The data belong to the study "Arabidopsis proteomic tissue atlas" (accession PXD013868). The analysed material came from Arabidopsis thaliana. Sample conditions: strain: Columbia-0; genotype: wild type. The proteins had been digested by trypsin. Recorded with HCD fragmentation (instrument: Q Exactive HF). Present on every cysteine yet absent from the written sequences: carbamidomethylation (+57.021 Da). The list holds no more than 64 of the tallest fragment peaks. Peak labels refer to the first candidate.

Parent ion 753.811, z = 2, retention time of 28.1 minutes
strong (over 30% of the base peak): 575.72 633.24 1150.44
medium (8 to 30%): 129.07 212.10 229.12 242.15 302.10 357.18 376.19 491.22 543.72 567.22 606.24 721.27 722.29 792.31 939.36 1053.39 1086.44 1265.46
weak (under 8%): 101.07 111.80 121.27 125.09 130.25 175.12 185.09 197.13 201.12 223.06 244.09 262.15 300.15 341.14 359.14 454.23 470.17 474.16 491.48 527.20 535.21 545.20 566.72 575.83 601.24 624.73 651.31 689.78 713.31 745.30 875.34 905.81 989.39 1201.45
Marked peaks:
m/z 175.12: y1+
m/z 262.15: y2+
m/z 376.19: y3+
m/z 491.22: y4+
m/z 606.24: y5+
m/z 721.27: y6+
m/z 792.31: y7+
m/z 939.36: y8+
m/z 470.17: y8++
m/z 1053.39: y9+
m/z 527.20: y9++
m/z 1150.44: y10+
m/z 575.72: y10++
m/z 1265.46: y11+
m/z 633.24: y11++
m/z 689.78: y12++
m/z 129.07: b2+
m/z 242.15: b3+
m/z 357.18: b4+
m/z 454.23: b5+
m/z 875.34: y8-CH4SO+
m/z 989.39: y9-CH4SO+
m/z 1086.44: y10-CH4SO+
m/z 543.72: y10-CH4SO++
m/z 566.72: y10-H2O++
m/z 567.22: y10-NH3++
m/z 601.24: y11-CH4SO++
m/z 624.73: y11-NH3++
m/z 651.31: b7-CH4SO+
m/z 101.07: a2+
m/z 745.30: parent-NH3++
m/z 201.12: internal-ID-CO
m/z 212.10: internal-PN
m/z 229.12: internal-ID
m/z 300.15: internal-AID
m/z 359.14: internal-PNM[Oxidation]
m/z 474.16: internal-DPNM[Oxidation]
m/z 545.20: internal-PNM[Oxidation]AD
Likeliest peptide: GAIDPNM[Oxidation]ADDDNSR, 0.99
Modifications: oxidation on M7; Molecular formula: C57H91N19O27S; Calculated monoisotopic mass: 1505.6053 Da; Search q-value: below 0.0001; Measured neutral mass: 1505.607 Da; Residues whose order the peaks leave open: G1-A2